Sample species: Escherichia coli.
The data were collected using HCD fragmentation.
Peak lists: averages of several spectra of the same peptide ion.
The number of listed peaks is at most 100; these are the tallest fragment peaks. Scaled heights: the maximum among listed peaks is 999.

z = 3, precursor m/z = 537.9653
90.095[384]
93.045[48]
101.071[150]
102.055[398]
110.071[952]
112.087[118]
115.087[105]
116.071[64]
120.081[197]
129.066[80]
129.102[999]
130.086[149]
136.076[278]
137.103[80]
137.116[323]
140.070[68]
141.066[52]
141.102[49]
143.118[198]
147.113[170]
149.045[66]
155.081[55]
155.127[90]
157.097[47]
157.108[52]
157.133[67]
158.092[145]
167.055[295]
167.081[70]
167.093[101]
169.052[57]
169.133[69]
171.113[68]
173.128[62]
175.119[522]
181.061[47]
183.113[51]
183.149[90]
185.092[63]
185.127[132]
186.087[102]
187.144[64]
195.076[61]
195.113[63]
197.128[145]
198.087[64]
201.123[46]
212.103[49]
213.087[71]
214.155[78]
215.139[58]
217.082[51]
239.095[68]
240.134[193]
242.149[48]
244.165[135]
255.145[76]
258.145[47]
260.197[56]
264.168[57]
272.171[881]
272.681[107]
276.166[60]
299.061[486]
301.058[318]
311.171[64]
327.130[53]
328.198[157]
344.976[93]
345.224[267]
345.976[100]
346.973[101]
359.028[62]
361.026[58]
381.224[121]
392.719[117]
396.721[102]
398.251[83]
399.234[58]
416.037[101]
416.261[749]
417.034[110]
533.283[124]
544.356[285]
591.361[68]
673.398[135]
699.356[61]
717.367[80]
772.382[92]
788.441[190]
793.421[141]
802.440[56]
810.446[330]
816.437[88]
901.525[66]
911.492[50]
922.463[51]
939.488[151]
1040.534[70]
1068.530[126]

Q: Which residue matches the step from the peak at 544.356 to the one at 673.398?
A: The step is 129.042; glutamate (E) has residue mass 129.043 and matches it.

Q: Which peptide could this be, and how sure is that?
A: QIRPLSDEEKAGLR
Posterior probability: 99%

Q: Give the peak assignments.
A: y1 = 175.119, y3 = 345.224, y4 = 416.261, y5 = 544.356, y5^2 = 272.681, y6 = 673.398, y7 = 802.440, b2 = 242.149, b3 = 398.251, b7 = 810.446, b8 = 939.488, b9 = 1068.530, y1-H2O = 157.108, y1-NH3 = 158.092, y3-NH3 = 328.198, y4-NH3 = 399.234, y5-NH3^2 = 264.168, y7-H2O^2 = 392.719, b3-NH3 = 381.224, b5-NH3 = 591.361, b7-NH3 = 793.421, b7-H2O^2 = 396.721, b8-NH3 = 922.463, a1 = 101.071, a2 = 214.155, a8 = 911.492, a9 = 1040.534, immonium E = 102.055, immonium R-NH3 = 112.087

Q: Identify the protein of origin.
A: Protein YrdA (yrdA, P0A9W9), residues 149 to 162.

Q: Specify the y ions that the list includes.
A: y1, y3, y4, y5, y6 and y7.